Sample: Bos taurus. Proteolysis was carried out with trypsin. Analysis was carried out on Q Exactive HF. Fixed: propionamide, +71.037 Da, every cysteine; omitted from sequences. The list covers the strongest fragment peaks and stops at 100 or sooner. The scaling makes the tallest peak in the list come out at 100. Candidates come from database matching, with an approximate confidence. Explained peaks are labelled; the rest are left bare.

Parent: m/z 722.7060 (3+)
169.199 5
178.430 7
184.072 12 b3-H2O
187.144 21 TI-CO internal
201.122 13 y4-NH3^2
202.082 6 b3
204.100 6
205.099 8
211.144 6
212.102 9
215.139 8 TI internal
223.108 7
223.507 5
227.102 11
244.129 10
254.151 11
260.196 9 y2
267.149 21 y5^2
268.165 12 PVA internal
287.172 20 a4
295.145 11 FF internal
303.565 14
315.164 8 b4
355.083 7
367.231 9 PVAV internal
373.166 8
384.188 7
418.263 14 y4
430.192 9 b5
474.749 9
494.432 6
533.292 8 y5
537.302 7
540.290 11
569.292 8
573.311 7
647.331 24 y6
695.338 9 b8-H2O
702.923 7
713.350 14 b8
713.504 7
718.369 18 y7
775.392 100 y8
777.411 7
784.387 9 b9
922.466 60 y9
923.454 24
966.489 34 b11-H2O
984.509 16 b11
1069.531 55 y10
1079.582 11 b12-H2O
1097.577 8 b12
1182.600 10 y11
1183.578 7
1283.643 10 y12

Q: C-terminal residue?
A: Lysine (K).

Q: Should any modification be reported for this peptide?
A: No reportable modification.

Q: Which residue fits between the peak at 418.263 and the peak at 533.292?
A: Observed 115.029, residue mass 115.027, matched to aspartate (D).

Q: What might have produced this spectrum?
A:
* GSGLDSPVAVTIFFGANDSALK - 0.99